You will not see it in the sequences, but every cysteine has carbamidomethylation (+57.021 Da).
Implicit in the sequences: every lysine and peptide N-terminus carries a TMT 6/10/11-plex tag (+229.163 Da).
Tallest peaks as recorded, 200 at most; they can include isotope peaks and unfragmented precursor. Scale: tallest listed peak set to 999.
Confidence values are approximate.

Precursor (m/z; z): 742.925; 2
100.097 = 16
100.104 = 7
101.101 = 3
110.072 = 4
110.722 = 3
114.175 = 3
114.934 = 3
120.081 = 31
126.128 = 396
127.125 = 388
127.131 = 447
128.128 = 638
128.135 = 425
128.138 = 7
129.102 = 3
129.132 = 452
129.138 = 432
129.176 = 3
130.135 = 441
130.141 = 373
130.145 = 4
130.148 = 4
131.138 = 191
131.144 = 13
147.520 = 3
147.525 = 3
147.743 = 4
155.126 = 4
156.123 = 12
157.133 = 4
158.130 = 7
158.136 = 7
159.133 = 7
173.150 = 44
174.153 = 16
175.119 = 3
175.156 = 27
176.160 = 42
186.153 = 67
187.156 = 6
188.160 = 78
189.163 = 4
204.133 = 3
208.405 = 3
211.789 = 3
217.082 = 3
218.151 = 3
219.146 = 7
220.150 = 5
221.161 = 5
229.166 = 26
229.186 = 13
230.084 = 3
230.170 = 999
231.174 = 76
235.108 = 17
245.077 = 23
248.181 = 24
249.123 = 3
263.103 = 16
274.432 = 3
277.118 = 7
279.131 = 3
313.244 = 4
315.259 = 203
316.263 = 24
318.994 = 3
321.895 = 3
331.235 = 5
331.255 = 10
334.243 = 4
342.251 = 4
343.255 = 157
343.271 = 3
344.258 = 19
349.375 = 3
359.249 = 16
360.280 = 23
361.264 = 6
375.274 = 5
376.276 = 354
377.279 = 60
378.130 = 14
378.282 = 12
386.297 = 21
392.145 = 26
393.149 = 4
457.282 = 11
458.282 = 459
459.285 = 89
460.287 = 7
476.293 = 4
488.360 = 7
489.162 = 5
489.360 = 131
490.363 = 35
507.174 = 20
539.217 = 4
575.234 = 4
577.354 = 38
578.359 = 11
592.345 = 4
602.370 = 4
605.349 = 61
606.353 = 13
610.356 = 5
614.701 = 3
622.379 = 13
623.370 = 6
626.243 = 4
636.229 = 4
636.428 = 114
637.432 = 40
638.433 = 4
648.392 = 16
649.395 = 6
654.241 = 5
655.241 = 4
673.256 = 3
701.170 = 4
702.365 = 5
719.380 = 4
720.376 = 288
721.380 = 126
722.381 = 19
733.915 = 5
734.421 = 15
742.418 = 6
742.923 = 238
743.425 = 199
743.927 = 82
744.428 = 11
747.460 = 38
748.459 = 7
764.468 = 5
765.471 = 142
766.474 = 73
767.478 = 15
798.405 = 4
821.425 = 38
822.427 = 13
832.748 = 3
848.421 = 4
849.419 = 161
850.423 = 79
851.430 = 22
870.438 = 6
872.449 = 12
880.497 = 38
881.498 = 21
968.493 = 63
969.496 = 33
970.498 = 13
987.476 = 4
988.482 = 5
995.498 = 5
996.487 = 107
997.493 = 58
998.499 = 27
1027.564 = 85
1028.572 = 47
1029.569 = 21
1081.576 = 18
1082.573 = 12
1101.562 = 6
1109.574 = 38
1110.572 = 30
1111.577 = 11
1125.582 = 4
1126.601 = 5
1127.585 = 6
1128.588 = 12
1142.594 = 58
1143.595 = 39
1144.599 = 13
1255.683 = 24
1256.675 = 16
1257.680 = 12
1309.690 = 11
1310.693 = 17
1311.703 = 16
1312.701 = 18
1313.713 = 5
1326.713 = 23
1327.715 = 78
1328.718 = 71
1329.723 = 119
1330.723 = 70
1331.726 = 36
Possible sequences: {"IDFDEFLK": "confident"}
Molecular formula: C65[13C]8H111N11[15N]2O19
Cleavages seen: 7 of 7
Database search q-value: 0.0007
Neutral mass: 1483.835 Da
Order not shown by the fragments: none
Peak assignments:
| m/z | ion |
|---|---|
| 120.081 | immonium F |
| 126.128 | tag reporter |
| 127.125 | tag reporter |
| 127.131 | tag reporter |
| 128.128 | tag reporter |
| 128.135 | tag reporter |
| 128.138 | tag reporter |
| 129.132 | tag reporter |
| 129.138 | tag reporter |
| 130.135 | tag reporter |
| 130.141 | tag reporter |
| 130.145 | tag reporter |
| 130.148 | tag reporter |
| 131.138 | tag reporter |
| 131.144 | tag reporter |
| 217.082 | int(DE-CO) |
| 230.170 | whole tag |
| 231.174 | whole tag iso1 |
| 235.108 | int(DF-CO) |
| 245.077 | int(DE) |
| 249.123 | int(EF-CO) |
| 263.103 | int(DF) |
| 277.118 | int(EF) |
| 315.259 | a1 |
| 316.263 | a1 iso1 |
| 343.255 | b1 |
| 344.258 | b1 iso1 |
| 359.249 | y1-NH3 |
| 376.276 | y1 |
| 377.279 | y1 iso1 |
| 378.130 | int(DFD) |
| 378.282 | y1 iso2 |
| 392.145 | int(FDE) |
| 393.149 | int(FDE) iso1 |
| 458.282 | b2 |
| 459.285 | b2 iso1 |
| 460.287 | b2 iso2 |
| 489.360 | y2 |
| 490.363 | y2 iso1 |
| 507.174 | int(DFDE) |
| 539.217 | int(FDEF) |
| 577.354 | a3 |
| 578.359 | a3 iso1 |
| 605.349 | b3 |
| 606.353 | b3 iso1 |
| 636.428 | y3 |
| 637.432 | y3 iso1 |
| 638.433 | y3 iso2 |
| 702.365 | b4-H2O |
| 720.376 | b4 |
| 721.380 | b4 iso1 |
| 722.381 | b4 iso2 |
| 733.915 | p-H2O 2+ |
| 742.923 | p 2+ |
| 743.425 | p 2+ iso1 |
| 743.927 | p 2+ iso2 |
| 744.428 | p 2+ iso3 |
| 747.460 | y4-H2O |
| 748.459 | y4-H2O iso1 |
| 765.471 | y4 |
| 766.474 | y4 iso1 |
| 767.478 | y4 iso2 |
| 821.425 | a5 |
| 822.427 | a5 iso1 |
| 849.419 | b5 |
| 850.423 | b5 iso1 |
| 851.430 | b5 iso2 |
| 880.497 | y5 |
| 881.498 | y5 iso1 |
| 968.493 | a6 |
| 969.496 | a6 iso1 |
| 970.498 | a6 iso2 |
| 996.487 | b6 |
| 997.493 | b6 iso1 |
| 998.499 | b6 iso2 |
| 1027.564 | y6 |
| 1028.572 | y6 iso1 |
| 1029.569 | y6 iso2 |
| 1081.576 | a7 |
| 1082.573 | a7 iso1 |
| 1109.574 | b7 |
| 1110.572 | b7 iso1 |
| 1111.577 | b7 iso2 |
| 1142.594 | y7 |
| 1143.595 | y7 iso1 |
| 1144.599 | y7 iso2 |

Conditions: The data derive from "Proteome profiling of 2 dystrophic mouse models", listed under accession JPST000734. Sample origin: Mus musculus. Recorded for this sample: strain: C57BL/6 background; material: tibialis anterior muscle; health: mixed: healthy and Duchenne muscular dystrophy models; multiplexed genotypes: wild type, mdx, mdx52 (3 mice each); fraction: IEF fraction 39. Digestion protease: trypsin. Fragmentation: HCD; instrument: Q Exactive.